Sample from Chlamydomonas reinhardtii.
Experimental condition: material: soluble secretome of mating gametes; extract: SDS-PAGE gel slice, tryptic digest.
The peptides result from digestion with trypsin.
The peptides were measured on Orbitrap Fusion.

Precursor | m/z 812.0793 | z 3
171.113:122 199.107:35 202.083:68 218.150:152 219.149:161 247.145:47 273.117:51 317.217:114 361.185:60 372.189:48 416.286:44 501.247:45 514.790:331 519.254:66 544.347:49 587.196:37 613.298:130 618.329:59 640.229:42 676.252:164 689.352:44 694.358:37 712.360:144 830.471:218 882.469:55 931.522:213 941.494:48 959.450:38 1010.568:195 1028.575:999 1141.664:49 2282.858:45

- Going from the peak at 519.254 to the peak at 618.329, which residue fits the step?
  The gap amounts to 99.075; the matching residue is valine (V) at residue mass 99.068.

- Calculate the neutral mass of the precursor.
  Take the m/z, subtract 1.00728, multiply what remains by 3, and you get 2433.216 Da.

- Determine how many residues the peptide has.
  26 residues.

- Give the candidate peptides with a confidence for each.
  FVNSAVAGSGSGSGDLPTGTQQVVAK (secure, 99%)

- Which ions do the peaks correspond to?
  * 171.113 = internal AV
* 199.107 = internal PT
* 202.083 = internal NS
* 218.150 = y2
* 219.149 = a2
* 247.145 = b2
* 273.117 = internal NSA
* 317.217 = y3
* 361.185 = b3
* 372.189 = internal VNSA
* 416.286 = y4
* 501.247 = b5-H2O
* 514.790 = y10 2+
* 519.254 = b5
* 544.347 = y5
* 618.329 = b6
* 689.352 = b7
* 830.471 = y8
* 931.522 = y9
* 959.450 = b11-H2O
* 1010.568 = y10-H2O
* 1028.575 = y10
* 1141.664 = y11

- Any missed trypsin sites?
  The peptide contains none.

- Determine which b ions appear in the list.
  b2, b3, b5, b6 and b7.

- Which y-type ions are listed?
  y2, y3, y4, y5, y8, y9, y10 and y11.

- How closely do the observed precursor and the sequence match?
  Expected m/z 812.0785; deviation +1.0 ppm.